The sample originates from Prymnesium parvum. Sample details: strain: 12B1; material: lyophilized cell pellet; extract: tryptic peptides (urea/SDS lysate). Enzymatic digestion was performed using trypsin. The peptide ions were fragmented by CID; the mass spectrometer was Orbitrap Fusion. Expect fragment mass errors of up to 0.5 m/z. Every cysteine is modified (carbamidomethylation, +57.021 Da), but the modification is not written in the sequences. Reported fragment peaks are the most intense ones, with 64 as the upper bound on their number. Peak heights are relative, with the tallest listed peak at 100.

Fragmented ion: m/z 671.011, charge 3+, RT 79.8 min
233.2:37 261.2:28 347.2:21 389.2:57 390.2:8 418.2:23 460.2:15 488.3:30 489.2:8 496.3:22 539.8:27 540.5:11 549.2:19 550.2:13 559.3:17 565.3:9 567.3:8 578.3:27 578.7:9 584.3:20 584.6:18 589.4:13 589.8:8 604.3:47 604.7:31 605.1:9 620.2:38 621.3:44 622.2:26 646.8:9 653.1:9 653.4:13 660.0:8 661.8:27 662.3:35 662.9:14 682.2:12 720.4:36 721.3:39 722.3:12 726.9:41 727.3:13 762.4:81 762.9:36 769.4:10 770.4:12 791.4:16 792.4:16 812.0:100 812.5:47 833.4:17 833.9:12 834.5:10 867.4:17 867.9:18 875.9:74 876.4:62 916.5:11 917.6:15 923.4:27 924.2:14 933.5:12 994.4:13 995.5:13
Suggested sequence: FLQVACDVSPDHPVVISK, 99%
Modified residues: only the fixed ones
Molecular formula: C90H143N23O27S
Share of listed intensity explained: 39%
Backbone bonds with an ion: 9 of 17
Source protein: Carbamoyl-phosphate synthase (glutamine-hydrolyzing) (AB1Y20_015083, A0AB34JXG6)
Protein's organism: Prymnesium parvum
Order taken from the database: F1-L2, P10-V15, I16-K18
Marked peaks:
233.2 37 a2
261.2 28 b2
347.2 21 y3
389.2 57 b3
390.2 8 b3 13C
418.2 23 ?
460.2 15 ?
488.3 30 b4
489.2 8 b4 13C
496.3 22 y9++
539.8 27 y10++
540.5 11 ?
549.2 19 ?
550.2 13 ?
559.3 17 b5 or b10++
565.3 9 ?
567.3 8 ?
578.3 27 ?
578.7 9 ?
584.3 20 ?
584.6 18 ?
589.4 13 y11++
589.8 8 ?
604.3 47 ?
604.7 31 ?
605.1 9 ?
620.2 38 ?
621.3 44 ?
622.2 26 ?
646.8 9 y12++
653.1 9 ?
653.4 13 ?
660.0 8 ?
661.8 27 ?
662.3 35 ?
662.9 14 ?
682.2 12 ?
720.4 36 ?
721.3 39 ?
722.3 12 ?
726.9 41 y13++
727.3 13 ?
762.4 81 y14++
762.9 36 ?
769.4 10 ?
770.4 12 ?
791.4 16 ?
792.4 16 ?
812.0 100 y15++
812.5 47 ?
833.4 17 ?
833.9 12 ?
834.5 10 ?
867.4 17 ?
867.9 18 ?
875.9 74 y16++
876.4 62 ?
916.5 11 b8-NH3
917.6 15 ?
923.4 27 ?
924.2 14 ?
933.5 12 b8
994.4 13 ?
995.5 13 ?